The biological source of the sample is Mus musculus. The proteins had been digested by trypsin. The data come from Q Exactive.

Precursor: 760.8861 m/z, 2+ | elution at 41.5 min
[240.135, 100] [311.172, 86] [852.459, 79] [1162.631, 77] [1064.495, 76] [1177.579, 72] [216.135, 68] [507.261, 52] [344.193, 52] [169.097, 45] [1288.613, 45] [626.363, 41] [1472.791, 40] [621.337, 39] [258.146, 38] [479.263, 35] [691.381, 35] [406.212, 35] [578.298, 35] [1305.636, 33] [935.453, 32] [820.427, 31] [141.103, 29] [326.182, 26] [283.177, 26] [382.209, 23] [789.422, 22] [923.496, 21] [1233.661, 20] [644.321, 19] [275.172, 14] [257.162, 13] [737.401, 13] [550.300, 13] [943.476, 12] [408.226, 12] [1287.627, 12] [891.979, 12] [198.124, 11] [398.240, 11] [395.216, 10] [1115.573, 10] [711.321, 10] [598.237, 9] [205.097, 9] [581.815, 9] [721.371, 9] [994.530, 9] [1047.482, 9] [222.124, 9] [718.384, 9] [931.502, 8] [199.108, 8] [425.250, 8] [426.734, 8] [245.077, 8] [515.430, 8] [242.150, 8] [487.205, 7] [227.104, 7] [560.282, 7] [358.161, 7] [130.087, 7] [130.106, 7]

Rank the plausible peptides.
1) SKQLEDELATMQK [0.99]

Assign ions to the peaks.
130.087 = y(1)-NH3 | 198.124 = b(2)-H2O | 199.108 = b(2)-NH3 | 216.135 = b(2) | 242.150 = internal QL | 245.077 = internal ED | 257.162 = y(2)-H2O | 258.146 = y(2)-NH3 | 275.172 = y(2) | 326.182 = b(3)-H2O | 344.193 = b(3) | 358.161 = internal LED | 406.212 = y(3) | 487.205 = internal LEDE | 507.261 = y(4) | 560.282 = y(5)-H2O | 578.298 = y(5) | 644.321 = y(11)-H2O++ | 691.381 = y(6) | 820.427 = y(7) | 935.453 = y(8) | 943.476 = b(8) | 1064.495 = y(9) | 1177.579 = y(10) | 1287.627 = y(11)-H2O | 1288.613 = y(11)-NH3 | 1305.636 = y(11)

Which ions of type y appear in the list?
y2, y3, y4, y5, y6, y7, y8, y9, y10 and y11.

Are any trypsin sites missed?
The enzyme failed to cut after K2, giving a count of 1.

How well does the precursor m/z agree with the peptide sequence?
The error is +1.6 ppm relative to the theoretical m/z of 760.8849.

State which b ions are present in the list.
b2, b3 and b8.